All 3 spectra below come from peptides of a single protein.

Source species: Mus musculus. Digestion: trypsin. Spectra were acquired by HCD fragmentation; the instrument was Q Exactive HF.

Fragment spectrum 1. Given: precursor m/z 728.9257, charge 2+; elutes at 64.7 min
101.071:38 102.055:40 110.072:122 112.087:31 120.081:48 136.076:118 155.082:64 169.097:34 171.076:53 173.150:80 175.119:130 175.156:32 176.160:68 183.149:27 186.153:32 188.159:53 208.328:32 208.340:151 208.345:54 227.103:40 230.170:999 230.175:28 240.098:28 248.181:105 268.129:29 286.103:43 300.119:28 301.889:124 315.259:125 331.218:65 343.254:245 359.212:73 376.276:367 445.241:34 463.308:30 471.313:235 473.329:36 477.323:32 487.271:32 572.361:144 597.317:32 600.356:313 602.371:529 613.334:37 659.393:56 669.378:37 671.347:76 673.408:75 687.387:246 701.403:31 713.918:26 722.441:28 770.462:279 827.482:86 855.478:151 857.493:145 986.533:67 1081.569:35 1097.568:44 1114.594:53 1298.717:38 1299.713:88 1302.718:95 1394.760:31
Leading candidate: [TMT6plex]-LQESPAPEK[TMT6plex], firm
Assigned peaks: 101.071 -> imm Q, 102.055 -> imm E, 169.097 -> internal PA, 227.103 -> internal PE, 230.170 -> cleaved tag, 315.259 -> a1, 343.254 -> b1, 376.276 -> y1, 471.313 -> b2, 572.361 -> a3, 600.356 -> b3, 602.371 -> y3, 659.393 -> a4, 669.378 -> b4-H2O, 673.408 -> y4, 687.387 -> b4, 770.462 -> y5, 827.482 -> a6, 855.478 -> b6, 857.493 -> y6, 986.533 -> y7, 1081.569 -> b8, 1097.568 -> y8-NH3, 1114.594 -> y8

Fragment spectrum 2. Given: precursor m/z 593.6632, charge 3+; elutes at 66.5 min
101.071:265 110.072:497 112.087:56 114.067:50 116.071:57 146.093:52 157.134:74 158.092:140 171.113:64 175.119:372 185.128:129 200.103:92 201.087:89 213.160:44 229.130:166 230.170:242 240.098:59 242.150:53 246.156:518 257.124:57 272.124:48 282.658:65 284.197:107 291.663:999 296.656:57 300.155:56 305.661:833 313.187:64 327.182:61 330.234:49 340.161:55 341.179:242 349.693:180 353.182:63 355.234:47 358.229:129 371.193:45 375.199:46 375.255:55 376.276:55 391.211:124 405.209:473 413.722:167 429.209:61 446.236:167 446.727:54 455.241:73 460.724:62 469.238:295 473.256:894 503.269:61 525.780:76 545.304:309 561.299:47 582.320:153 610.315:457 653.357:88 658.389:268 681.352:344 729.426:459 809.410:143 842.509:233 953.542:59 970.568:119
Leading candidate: [TMT6plex]-QDHAQQLAIVAEAR, firm
Assigned peaks: 101.071 -> imm Q, 110.072 -> imm H, 112.087 -> imm R-NH3, 157.134 -> internal LA-CO, 158.092 -> y1-NH3, 171.113 -> internal VA, 175.119 -> y1, 185.128 -> internal LA, 200.103 -> internal AQ, 201.087 -> internal AE, 213.160 -> internal IV, 229.130 -> y2-NH3, 230.170 -> cleaved tag, 242.150 -> internal QL, 246.156 -> y2, 257.124 -> internal QQ, 272.124 -> internal AEA, 284.197 -> internal AIV, 296.656 -> b3-H2O 2+, 300.155 -> internal VAE, 305.661 -> b3 2+, 313.187 -> internal QLA, 330.234 -> a1, 341.179 -> b4 2+, 355.234 -> internal AIVA, 358.229 -> b1, 371.193 -> internal VAEA, 375.199 -> y3, 405.209 -> b5 2+, 429.209 -> y4-NH3, 446.236 -> y4, 455.241 -> b2-H2O, 460.724 -> b6-NH3 2+, 469.238 -> b6 2+, 473.256 -> b2, 525.780 -> b7 2+, 545.304 -> y5, 561.299 -> b8 2+, 582.320 -> a3, 610.315 -> b3, 653.357 -> a4, 658.389 -> y6, 681.352 -> b4, 729.426 -> y7, 809.410 -> b5, 842.509 -> y8, 953.542 -> y9-NH3, 970.568 -> y9

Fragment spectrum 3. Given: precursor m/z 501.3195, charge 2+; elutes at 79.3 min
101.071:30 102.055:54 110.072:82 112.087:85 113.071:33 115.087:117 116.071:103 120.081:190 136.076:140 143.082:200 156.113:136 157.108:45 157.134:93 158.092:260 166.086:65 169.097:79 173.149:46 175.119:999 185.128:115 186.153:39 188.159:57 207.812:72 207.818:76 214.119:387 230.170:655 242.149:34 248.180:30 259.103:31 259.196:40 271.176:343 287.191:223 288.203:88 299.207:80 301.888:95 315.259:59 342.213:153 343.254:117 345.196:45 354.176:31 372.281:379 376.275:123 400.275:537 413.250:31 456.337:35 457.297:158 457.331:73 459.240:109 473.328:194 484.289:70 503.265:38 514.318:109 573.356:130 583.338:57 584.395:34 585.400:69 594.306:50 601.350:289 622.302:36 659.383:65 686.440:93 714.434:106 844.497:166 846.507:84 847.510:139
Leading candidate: [TMT6plex]-LGNSLLR, good
Assigned peaks: 112.087 -> imm R-NH3, 157.108 -> y1-H2O, 158.092 -> y1-NH3, 175.119 -> y1, 230.170 -> cleaved tag, 259.103 -> internal GNS, 271.176 -> y2-NH3, 288.203 -> y2, 315.259 -> a1, 343.254 -> b1, 372.281 -> a2, 400.275 -> b2, 514.318 -> b3, 573.356 -> a4, 583.338 -> b4-H2O, 601.350 -> b4, 659.383 -> y6, 686.440 -> a5, 714.434 -> b5

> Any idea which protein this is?
Nuclear mitotic apparatus protein 1 (Numa1, E9Q7G0).